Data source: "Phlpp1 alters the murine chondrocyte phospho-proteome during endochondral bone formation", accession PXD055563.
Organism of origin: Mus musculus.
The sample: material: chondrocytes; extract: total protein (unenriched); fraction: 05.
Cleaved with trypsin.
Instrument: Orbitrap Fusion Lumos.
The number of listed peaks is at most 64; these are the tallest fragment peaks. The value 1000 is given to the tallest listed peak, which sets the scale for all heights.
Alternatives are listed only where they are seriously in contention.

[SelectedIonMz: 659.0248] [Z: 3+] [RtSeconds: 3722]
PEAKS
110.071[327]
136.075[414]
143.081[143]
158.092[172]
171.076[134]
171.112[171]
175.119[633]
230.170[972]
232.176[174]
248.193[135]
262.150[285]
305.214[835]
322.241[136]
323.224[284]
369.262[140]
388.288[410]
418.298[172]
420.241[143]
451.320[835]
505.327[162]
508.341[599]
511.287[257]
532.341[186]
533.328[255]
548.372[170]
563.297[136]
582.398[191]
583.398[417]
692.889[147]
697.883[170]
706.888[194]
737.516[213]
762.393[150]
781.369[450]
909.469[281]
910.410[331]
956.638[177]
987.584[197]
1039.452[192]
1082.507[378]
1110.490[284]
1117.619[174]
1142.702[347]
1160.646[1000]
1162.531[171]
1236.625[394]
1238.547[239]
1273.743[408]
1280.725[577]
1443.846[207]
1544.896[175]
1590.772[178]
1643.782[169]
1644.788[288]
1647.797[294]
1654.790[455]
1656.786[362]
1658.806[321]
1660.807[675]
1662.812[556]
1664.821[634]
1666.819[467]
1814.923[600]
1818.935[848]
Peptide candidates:
- (tmtpro)-K(tmtpro)QAEESMVASMR (confidence 0.99)
Modified residues: a TMTpro tag on the N-terminus and a TMTpro tag on K1
Theoretical neutral mass: 1974.0524 Da
Error: +0.1 ppm
Explained intensity: 20%
Backbone bonds with an ion: 7 of 11
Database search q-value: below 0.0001
Protein match: ADP-ribosylation factor GTPase-activating protein 2 (Arfgap2, Q99K28)
Species: Mus musculus
Order not shown by the fragments: S6-M7, V8-M11
What each peak is:
158.092	y1-17
175.119	y1
305.214	cleaved tag
369.262	b1^2+
533.328	b4^2+
563.297	y5
697.883	b7-18^2+
706.888	b7^2+
737.516	b1
781.369	y7
910.410	y8
1039.452	y9
1110.490	y10
1238.547	y11